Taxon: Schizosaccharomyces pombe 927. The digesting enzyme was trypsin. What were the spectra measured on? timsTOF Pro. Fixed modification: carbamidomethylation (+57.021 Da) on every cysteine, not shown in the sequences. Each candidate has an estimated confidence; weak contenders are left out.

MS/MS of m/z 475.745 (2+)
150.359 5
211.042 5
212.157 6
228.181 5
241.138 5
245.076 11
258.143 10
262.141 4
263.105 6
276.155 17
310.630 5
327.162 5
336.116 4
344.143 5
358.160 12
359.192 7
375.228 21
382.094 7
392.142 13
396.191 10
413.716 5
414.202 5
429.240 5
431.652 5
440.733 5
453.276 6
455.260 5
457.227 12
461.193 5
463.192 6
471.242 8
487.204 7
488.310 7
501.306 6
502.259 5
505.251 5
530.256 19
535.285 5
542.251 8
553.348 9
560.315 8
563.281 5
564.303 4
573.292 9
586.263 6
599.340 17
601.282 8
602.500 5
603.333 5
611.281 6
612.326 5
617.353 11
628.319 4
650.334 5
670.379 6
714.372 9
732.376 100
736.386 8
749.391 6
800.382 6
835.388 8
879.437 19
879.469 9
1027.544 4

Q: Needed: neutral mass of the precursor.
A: (m/z − 1.00728) × 2 = 949.475 Da.

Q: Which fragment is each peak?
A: 276.16 y2 +EK, 375.23 y3 +V, 488.31 y4 +I, 617.35 y5 +E, 732.38 y6 +D, 879.44 y7 +F, 258.14 y2-H2O, 599.34 y5-H2O, 714.37 y6-H2O, 358.16 internal-DEI, 457.23 internal-DEIV, 471.24 internal-EIVE

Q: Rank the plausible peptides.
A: AFDEIVEK
ID confidence: 0.99
Not ruled out: n/a

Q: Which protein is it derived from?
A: Uncharacterized protein slp1 (SPBC3E7.09, O59729), residues 474 to 481.

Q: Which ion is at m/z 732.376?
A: The peak at m/z 732.376 is y6: the last 6 residues (DEIVEK), charge 1+.

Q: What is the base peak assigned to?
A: At m/z 732.376 the ion is y6, which denotes the last 6 residues (DEIVEK), charge 1+.